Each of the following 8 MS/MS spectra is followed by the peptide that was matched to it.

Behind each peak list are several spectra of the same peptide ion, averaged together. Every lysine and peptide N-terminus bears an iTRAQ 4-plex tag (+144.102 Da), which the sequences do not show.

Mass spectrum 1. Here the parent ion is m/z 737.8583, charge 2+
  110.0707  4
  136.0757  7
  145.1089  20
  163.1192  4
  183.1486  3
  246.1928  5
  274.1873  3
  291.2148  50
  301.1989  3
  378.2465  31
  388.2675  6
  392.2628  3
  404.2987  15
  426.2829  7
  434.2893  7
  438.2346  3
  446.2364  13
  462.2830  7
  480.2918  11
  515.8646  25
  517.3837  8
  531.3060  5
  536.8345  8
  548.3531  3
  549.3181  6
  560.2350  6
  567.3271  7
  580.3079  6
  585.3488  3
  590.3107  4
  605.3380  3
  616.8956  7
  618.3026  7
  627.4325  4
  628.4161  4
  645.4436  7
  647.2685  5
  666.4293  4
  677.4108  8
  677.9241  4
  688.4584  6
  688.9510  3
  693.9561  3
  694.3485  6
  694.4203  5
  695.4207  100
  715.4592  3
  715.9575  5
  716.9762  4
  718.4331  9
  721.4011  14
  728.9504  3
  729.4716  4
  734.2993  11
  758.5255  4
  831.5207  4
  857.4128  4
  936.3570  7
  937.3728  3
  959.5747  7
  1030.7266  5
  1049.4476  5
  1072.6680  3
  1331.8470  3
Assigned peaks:
291.2148  y1
378.2465  y2
580.3079  y4
694.3485  y5
857.4128  y6
618.3026  b3
274.1873  y1-NH3
590.3107  a3
136.0757  imm. Y
145.1089  intact tag
Leading candidate: YFYYNSDSK
ID confidence: 0.99
Elemental formula: C64[13C]6H95N13[15N]2O20; Share of listed intensity explained: 25%

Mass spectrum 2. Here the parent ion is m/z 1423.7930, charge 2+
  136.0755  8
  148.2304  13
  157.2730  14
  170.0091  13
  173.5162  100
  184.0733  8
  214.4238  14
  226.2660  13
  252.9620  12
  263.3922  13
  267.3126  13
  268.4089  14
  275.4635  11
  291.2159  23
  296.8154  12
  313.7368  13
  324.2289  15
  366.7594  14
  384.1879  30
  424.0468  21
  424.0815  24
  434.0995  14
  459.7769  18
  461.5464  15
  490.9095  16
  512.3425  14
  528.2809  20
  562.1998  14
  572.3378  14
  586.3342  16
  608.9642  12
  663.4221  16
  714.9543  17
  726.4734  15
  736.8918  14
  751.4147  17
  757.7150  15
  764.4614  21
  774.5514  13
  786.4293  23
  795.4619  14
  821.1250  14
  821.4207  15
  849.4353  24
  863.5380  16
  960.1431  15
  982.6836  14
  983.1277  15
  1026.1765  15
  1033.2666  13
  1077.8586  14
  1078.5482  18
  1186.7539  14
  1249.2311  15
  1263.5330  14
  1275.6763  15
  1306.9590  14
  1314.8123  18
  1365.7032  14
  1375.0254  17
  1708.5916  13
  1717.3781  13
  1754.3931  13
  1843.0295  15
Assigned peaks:
291.2159  y1
663.4221  y5
764.4614  y6
863.5380  y7
1186.7539  y10
1314.8123  y11
849.4353  b7
586.3342  b5-H2O
Leading candidate: TGTISNMIDENVIQPLLVTSTAIK
ID confidence: 0.90
Elemental formula: C119[13C]6H216N30[15N]2O40S; Share of listed intensity explained: 14%

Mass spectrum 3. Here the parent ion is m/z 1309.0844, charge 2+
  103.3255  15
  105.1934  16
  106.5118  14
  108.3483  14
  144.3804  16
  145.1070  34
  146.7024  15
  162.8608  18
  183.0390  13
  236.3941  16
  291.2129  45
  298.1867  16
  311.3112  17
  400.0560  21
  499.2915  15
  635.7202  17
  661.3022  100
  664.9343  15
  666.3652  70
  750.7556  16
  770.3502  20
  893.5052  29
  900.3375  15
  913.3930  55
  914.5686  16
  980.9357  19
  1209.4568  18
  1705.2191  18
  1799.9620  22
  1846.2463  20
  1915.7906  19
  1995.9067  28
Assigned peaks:
291.2129  y1
666.3652  y4
661.3022  b4
913.3930  b6
145.1070  intact tag
Leading candidate: YTHDHDAM[+15.9949]NSYNDNIFNNK
ID confidence: 0.90
Elemental formula: C106[13C]6H161N31[15N]2O38S; Share of listed intensity explained: 39%

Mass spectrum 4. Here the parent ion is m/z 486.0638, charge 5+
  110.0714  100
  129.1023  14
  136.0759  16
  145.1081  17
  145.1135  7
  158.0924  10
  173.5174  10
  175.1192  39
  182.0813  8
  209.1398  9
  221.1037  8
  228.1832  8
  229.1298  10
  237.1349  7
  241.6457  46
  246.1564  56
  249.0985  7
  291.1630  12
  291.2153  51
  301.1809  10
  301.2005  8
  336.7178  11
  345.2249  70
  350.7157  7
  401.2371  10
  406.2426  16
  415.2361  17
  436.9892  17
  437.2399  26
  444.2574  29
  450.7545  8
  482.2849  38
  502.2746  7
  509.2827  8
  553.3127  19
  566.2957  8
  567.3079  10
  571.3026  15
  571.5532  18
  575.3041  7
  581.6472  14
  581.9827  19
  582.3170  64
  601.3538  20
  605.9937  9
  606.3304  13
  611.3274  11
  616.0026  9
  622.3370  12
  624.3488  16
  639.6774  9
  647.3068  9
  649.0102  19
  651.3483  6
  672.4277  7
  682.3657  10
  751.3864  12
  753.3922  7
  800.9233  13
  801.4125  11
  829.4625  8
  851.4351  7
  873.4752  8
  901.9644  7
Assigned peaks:
175.1192  y1
246.1564  y2
345.2249  y3
482.2849  y4
241.6457  y4^2
611.3274  y5
682.3657  y6
616.0026  y13^3
444.2574  b3
291.1630  b4^2
622.3370  b8^2
582.3170  b11^3
605.9937  b12^3
649.0102  b13^3
158.0924  y1-NH3
229.1298  y2-NH3
209.1398  HV-CO internal
237.1349  HV internal
502.2746  DKN internal
110.0714  imm. H
145.1081  intact tag
606.3304  b12^3+i
Leading candidate: VAEHFKQDKNDAEHVAR
ID confidence: 0.99
Elemental formula: C97[13C]9H168N31[15N]3O31; Share of listed intensity explained: 54%

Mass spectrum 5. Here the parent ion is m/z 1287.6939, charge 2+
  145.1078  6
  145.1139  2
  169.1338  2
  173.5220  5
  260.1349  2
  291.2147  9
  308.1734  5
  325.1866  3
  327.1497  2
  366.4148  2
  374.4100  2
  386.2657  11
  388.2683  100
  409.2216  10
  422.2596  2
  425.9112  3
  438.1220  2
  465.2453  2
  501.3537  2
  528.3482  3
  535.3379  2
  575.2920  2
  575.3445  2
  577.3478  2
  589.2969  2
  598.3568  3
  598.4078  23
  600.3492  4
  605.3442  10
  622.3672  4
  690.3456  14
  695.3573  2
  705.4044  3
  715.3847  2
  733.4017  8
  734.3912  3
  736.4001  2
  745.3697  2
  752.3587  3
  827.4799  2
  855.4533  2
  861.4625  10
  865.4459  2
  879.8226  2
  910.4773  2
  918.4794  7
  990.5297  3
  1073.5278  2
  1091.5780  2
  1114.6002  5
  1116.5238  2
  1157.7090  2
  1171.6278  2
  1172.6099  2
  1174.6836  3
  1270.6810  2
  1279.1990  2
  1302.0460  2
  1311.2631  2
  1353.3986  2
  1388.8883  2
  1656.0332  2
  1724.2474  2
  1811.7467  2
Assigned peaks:
291.2147  y1
388.2683  y2
501.3537  y3
598.4078  y4
827.4799  y7
990.5297  y8
1091.5780  y9
308.1734  b1
409.2216  b2
605.3442  b4
733.4017  b5
861.4625  b6
918.4794  b7
1114.6002  b9
1171.6278  b10
1270.6810  b11
715.3847  b5-H2O
577.3478  a4
705.4044  a5
1279.1990  p-NH3^2
325.1866  PVQ internal
145.1078  intact tag
Leading candidate: YTPVQQGPVGVNVTYGGDPIPK
ID confidence: 0.99
Elemental formula: C112[13C]6H184N28[15N]2O34; Share of listed intensity explained: 65%

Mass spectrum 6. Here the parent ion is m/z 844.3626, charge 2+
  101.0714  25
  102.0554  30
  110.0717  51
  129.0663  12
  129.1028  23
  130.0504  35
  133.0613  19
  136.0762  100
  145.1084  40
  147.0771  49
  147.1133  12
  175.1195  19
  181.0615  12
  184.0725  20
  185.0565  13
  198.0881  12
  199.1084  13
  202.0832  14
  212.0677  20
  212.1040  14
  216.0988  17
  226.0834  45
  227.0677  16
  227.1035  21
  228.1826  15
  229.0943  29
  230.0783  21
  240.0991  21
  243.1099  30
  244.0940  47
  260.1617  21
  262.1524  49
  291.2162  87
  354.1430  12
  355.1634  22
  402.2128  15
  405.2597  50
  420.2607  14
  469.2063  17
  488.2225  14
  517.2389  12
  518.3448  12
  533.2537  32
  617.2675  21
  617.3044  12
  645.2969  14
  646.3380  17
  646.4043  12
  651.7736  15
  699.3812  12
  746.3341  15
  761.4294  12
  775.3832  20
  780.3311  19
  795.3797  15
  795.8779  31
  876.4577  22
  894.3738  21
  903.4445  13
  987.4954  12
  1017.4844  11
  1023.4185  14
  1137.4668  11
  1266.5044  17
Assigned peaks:
175.1195  y1
262.1524  y2
617.3044  b4
746.3341  b5
795.3797  p-H3PO4^2
102.0554  imm. E
145.1084  intact tag
Leading candidate: VEEDEIDS[+79.9663]IGDSR
ID confidence: 0.90
Elemental formula: C62[13C]3H107N17[15N]O32P; Share of listed intensity explained: 12%

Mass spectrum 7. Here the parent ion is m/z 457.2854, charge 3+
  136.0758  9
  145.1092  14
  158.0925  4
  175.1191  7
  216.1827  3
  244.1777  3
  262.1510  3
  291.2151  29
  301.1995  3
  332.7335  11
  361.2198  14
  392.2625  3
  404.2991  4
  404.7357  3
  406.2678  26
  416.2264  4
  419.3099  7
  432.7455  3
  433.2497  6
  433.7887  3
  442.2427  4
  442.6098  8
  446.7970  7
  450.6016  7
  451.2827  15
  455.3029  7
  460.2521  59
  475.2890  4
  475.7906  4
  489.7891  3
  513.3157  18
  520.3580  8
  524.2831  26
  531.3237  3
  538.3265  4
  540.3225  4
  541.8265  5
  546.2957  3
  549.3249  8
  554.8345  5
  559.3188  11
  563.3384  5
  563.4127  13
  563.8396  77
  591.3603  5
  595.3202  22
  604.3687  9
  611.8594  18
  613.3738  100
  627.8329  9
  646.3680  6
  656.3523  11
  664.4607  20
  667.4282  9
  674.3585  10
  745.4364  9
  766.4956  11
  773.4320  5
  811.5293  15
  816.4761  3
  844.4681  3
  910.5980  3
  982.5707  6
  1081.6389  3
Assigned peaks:
291.2151  y1
563.4127  y2
664.4607  y3
332.7335  y3^2
811.5293  y4
406.2678  y4^2
910.5980  y5
513.3157  y6^2
563.8396  y7^2
244.1777  b1
460.2521  b3
559.3188  b4
540.3225  b7^2
446.7970  y5-H2O^2
554.8345  y7-H2O^2
442.2427  b3-H2O
216.1827  a1
531.3237  a4
451.2827  p-H2O^3
145.1092  intact tag
Leading candidate: VTDVFTKK
ID confidence: 0.99
Elemental formula: C55[13C]9H108N13[15N]3O16; Share of listed intensity explained: 46%

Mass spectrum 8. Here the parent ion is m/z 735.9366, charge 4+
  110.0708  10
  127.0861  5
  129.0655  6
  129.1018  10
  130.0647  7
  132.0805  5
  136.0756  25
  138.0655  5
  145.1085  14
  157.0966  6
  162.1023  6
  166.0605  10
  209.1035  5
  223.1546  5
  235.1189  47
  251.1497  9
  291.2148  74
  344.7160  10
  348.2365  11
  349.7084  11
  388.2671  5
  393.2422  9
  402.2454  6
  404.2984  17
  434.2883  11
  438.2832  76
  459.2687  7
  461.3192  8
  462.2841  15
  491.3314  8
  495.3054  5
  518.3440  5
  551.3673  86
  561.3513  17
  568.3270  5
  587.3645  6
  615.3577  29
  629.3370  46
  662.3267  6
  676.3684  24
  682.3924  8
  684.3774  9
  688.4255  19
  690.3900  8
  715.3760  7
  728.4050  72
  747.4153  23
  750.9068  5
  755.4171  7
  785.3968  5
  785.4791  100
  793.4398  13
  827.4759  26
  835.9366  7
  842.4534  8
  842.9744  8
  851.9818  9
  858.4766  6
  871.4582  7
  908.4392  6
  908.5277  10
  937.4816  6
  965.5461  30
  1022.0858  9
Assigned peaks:
291.2148  y1
438.2832  y2
551.3673  y3
688.4255  y4
344.7160  y4^2
785.4791  y5
393.2422  y5^2
459.2687  b3
615.3577  b5
851.9818  b15^2
908.5277  b16^2
965.5461  b17^2
1022.0858  b18^2
684.3774  b6-H2O
755.4171  b7-H2O
842.4534  b8-H2O
793.4398  b14-H2O^2
842.9744  b15-H2O^2
587.3645  a5
129.1018  GV-CO internal
157.0966  GV internal
223.1546  HL-CO internal
235.1189  PH internal
251.1497  HL internal
110.0708  imm. H
145.1085  intact tag
Leading candidate: VSQGVSASLVDKGSVLNLIPHLFK
ID confidence: 0.90
Elemental formula: C126[13C]9H226N33[15N]3O36; Share of listed intensity explained: 57%

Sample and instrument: Biological source: Plasmodium falciparum. Fragmentation by HCD.